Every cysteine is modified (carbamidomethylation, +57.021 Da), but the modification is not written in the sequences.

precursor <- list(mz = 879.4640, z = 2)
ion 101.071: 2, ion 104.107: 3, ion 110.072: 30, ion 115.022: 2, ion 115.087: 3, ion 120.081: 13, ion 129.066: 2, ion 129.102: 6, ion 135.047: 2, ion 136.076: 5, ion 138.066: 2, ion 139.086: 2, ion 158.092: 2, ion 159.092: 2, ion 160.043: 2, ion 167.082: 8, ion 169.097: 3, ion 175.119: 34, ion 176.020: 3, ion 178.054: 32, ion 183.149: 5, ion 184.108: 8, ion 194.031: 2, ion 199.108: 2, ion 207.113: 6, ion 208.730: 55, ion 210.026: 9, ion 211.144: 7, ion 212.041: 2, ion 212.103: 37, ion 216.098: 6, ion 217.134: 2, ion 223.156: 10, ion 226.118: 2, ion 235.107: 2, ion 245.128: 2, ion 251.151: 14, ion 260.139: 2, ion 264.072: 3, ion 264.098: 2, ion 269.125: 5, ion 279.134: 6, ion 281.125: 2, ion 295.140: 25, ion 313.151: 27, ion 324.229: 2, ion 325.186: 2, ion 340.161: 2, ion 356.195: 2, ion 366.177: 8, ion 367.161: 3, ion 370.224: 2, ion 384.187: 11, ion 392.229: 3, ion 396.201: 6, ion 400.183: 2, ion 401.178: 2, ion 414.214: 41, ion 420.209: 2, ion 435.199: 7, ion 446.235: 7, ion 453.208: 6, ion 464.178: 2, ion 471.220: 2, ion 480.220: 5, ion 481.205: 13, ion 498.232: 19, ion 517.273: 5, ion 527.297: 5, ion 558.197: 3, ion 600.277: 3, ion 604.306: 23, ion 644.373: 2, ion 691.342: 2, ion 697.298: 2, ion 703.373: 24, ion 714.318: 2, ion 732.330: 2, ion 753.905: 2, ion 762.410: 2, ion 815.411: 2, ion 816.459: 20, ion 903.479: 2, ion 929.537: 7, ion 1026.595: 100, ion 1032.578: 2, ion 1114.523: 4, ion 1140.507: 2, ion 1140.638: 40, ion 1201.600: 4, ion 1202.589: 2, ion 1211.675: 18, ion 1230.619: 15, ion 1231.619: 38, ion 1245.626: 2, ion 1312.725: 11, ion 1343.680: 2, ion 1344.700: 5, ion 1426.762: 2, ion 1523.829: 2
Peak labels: y1 (175.119); y4 (446.235); y5 (517.273); y6 (604.306); y7 (703.373); y8 (816.459); y9 (929.537); y10 (1026.595); y11 (1140.638); y12 (1211.675); y13 (1312.725); y14 (1426.762); y15 (1523.829); y15++ (762.410); b2 (235.107); b7 (732.330); y1-NH3 (158.092); y15-NH3++ (753.905); b6-H2O (600.277); b7-H2O (714.318); a2 (207.113); int SAG (216.098); int PNT-H2O (295.140); int PNT (313.151); int PII (324.229); int NPI (325.186); int PNTA (384.187); int SPNT (400.183); int NTAN (401.178); int PNTAN (498.232); imm F (120.081)
Interpretation: FSPNTANPIIVSAGVDR
Match probability: 99%
Alternative assignments: none close
Formula: C77H124N22O25 | Explained intensity: 47% | Backbone bonds with an ion: 13 of 16 | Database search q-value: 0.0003 | Observed mass: 1756.913 Da | Residues whose order the peaks leave open: F1-S2, G14-D16

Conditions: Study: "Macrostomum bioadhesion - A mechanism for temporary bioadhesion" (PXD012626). The sample material stems from Macrostomum lignano. The sample: strain: DV1; material: tail tissue; extract: deglycosylated. Proteins were digested with trypsin. Spectra were acquired by HCD fragmentation; the instrument was Q Exactive.